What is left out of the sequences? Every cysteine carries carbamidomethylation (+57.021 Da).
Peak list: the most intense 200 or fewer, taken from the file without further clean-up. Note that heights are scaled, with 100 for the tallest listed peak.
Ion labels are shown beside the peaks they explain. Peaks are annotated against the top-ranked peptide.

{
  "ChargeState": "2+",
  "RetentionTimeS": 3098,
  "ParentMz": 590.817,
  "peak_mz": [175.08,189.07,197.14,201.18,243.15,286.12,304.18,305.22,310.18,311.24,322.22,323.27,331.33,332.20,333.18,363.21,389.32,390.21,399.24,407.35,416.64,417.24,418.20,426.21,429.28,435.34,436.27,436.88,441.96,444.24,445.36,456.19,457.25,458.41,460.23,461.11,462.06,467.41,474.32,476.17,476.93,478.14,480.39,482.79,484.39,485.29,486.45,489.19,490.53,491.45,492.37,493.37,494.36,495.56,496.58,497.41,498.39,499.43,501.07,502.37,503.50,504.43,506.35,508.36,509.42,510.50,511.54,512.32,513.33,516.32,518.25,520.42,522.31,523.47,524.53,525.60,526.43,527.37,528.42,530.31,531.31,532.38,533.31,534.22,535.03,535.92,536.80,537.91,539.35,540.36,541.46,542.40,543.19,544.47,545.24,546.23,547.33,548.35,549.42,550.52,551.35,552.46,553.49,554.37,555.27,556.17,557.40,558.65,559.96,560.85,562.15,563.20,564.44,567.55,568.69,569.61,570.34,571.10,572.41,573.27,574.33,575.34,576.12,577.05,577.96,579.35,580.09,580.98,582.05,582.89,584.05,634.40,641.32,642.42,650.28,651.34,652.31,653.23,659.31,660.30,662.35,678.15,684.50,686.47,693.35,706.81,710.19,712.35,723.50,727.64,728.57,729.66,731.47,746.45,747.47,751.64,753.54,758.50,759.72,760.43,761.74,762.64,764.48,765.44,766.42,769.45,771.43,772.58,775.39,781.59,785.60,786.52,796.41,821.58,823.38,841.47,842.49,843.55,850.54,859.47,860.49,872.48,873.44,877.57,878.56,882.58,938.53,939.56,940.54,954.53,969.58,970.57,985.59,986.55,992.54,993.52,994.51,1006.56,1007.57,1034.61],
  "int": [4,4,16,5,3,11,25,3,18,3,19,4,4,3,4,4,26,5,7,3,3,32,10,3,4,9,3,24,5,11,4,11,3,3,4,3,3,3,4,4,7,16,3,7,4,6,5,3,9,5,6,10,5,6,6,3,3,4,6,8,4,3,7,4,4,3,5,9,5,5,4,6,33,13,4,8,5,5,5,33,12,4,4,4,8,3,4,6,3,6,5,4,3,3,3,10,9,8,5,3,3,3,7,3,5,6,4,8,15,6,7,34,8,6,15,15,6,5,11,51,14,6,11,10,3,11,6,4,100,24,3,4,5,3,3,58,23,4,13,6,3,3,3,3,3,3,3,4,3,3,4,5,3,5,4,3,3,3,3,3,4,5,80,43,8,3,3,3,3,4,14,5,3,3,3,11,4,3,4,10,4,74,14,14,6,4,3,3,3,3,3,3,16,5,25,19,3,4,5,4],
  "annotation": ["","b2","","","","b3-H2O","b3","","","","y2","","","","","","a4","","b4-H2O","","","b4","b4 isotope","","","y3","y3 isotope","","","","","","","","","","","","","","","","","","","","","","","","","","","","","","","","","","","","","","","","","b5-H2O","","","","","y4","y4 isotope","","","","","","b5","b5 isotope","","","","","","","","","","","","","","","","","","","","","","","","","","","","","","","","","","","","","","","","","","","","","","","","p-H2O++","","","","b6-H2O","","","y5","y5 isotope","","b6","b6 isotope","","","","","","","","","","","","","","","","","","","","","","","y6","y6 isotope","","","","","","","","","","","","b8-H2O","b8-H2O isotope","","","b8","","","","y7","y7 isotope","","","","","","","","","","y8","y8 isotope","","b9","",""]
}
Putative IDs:
1. TSDIIESIFR, 99%
Formula: C52H85N13O18
Calculated monoisotopic mass: 1179.6136 Da
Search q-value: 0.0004
Order not shown by the fragments: T1-S2

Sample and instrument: Sample details: run type: standard; material: synthetic tryptic peptide pool. Fragmentation: CID; instrument: Orbitrap Fusion ETD. MS2 resolution: low (0.5 m/z tolerance). Sample: chemically synthesised peptides.